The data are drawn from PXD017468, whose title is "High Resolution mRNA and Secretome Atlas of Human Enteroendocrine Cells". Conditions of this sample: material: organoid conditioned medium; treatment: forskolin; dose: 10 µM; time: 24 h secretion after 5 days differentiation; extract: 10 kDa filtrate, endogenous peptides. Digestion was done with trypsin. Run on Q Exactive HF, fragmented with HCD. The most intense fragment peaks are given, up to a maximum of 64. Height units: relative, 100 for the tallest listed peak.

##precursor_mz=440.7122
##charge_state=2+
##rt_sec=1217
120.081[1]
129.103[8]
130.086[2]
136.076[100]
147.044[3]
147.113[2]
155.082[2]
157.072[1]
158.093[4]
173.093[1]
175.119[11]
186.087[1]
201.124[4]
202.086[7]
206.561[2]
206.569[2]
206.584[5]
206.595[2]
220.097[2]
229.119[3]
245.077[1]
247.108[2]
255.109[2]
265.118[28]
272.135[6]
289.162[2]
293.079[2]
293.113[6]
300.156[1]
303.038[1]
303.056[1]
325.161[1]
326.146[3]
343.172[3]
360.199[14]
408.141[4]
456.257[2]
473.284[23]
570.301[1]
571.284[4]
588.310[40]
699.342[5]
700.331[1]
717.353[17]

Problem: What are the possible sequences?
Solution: YEDIANR, 0.99

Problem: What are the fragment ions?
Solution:
y1 175.119
y2 289.162
y3 360.199
y4 473.284
y5 588.310
y6 717.353
b2 293.113
b3 408.141
y1-NH3 158.093
y2-NH3 272.135
y3-NH3 343.172
y4-NH3 456.257
y5-H2O 570.301
y5-NH3 571.284
y6-H2O 699.342
y6-NH3 700.331
a2 265.118
int(AN) 186.087
int(DI-CO) 201.124
int(DI) 229.119
int(ED) 245.077
int(DIA) 300.156
Y immonium 136.076

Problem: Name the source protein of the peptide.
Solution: Keratin, type II cytoskeletal 75 (KRT75, O95678), residues 327 to 333 (not unique: other genes encoding it, 1).